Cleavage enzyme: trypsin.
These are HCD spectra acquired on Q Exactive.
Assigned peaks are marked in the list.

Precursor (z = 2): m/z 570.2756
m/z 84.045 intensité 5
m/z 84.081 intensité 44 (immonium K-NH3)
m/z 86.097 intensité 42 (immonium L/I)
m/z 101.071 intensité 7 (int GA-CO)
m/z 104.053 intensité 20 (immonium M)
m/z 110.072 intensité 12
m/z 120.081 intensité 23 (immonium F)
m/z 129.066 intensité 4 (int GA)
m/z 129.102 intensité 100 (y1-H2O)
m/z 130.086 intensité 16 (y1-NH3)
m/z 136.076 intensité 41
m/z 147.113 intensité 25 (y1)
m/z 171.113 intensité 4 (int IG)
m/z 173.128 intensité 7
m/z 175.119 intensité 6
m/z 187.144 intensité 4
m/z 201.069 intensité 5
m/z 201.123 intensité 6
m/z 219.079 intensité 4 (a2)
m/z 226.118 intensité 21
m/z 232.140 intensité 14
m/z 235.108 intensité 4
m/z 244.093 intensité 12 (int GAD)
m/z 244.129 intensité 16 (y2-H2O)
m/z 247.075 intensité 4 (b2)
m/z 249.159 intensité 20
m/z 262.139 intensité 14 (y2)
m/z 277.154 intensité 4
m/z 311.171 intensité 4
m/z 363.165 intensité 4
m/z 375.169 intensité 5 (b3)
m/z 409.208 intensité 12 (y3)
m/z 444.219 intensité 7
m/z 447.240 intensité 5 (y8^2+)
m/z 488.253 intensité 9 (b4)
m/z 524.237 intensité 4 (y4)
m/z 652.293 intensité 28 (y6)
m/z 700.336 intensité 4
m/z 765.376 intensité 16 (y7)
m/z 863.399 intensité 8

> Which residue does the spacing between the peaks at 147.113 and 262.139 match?
Peak-to-peak difference 115.026; matches aspartate (D), residue mass 115.027.

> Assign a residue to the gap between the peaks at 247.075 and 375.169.
Taking the difference yields 128.094, in agreement with lysine (K), residue mass 128.095.

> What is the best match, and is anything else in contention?
1. MDKIGADFDK: 99%

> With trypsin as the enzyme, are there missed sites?
Number missed: 1, directly after K3.

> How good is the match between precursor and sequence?
The calculated value is m/z 570.2737, and the resulting error is +3.3 ppm.